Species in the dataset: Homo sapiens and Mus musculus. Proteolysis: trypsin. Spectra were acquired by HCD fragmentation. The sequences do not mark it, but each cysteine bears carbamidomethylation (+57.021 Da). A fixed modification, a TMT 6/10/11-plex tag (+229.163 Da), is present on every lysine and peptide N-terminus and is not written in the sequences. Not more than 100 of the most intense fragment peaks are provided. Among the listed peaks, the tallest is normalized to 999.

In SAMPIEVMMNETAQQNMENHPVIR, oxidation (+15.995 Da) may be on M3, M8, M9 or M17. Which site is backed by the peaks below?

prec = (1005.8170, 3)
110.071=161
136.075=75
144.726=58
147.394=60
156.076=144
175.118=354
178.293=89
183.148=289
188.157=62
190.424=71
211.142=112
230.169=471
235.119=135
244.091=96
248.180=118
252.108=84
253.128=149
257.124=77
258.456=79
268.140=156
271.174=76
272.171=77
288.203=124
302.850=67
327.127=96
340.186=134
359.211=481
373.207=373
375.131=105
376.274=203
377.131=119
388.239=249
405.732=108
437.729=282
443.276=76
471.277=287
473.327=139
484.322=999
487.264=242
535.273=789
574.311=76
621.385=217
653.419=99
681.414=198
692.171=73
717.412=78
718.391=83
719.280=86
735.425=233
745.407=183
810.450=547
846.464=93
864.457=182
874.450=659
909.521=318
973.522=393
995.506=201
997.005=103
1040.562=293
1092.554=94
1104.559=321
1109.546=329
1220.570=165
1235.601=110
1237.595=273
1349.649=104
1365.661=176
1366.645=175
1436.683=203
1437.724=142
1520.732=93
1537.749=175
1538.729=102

M3 accounts for b(3)+ at 535.273, b(6)+ at 874.450 and b(7)+ at 973.522, which M8 cannot do. Localization to M3 is in line with b(3)+ at 535.273, b(6)+ at 874.450 and b(7)+ at 973.522; localization to M9 is not. Judged by b(3)+ at 535.273, b(6)+ at 874.450 and b(7)+ at 973.522, the fit is to M3 and not to M17. The peptide is SAM(+15.99)PIEVMMNETAQQNMENHPVIR; the site is M3.

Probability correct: 99%
Interpreted peaks:
175.118 → y(1)+
288.203 → y(2)+
484.322 → y(4)+
621.385 → y(5)+
735.425 → y(6)+
864.457 → y(7)+
995.506 → y(8)+
1109.546 → y(9)+
1237.595 → y(10)+
1365.661 → y(11)+
1436.683 → y(12)+
1537.749 → y(13)+
388.239 → b(2)+
535.273 → b(3)+
745.407 → b(5)+
874.450 → b(6)+
973.522 → b(7)+
1104.559 → b(8)+
1235.601 → b(9)+
1349.649 → b(10)+
271.174 → y(2)-NH3+
718.391 → y(6)-NH3+
846.464 → y(7)-H2O+
1220.570 → y(10)-NH3+
1520.732 → y(13)-NH3+
471.277 → b(3)-CH4SO+
681.414 → b(5)-CH4SO+
810.450 → b(6)-CH4SO+
909.521 → b(7)-CH4SO+
1040.562 → b(8)-CH4SO+
717.412 → a(5)+
183.148 → int PI-CO
211.142 → int PI
235.119 → int HP
244.091 → int NE
252.108 → int NH
257.124 → int QQ
340.186 → int PIE
375.131 → int MNE
377.131 → int MMN
110.071 → immonium H
230.169 → whole tag